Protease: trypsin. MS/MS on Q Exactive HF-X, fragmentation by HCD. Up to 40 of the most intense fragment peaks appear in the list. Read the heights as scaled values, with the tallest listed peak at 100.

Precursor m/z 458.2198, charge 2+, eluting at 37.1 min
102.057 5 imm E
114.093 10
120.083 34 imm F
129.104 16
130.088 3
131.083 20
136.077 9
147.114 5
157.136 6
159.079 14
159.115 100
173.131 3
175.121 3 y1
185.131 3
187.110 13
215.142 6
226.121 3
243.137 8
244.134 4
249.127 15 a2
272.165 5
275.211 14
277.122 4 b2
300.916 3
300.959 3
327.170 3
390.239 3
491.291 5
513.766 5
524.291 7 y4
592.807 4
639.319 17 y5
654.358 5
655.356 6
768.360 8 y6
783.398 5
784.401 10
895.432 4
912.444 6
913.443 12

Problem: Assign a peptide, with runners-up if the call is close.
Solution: FEDTFTR - near certain
Likely also present: SVSALEEYTDKK (3+, m/z 457.24): y1 147.114, b2 187.110, y2 275.211, y3 390.239, y4 491.291, y5 654.358, y6 783.398, y7 912.444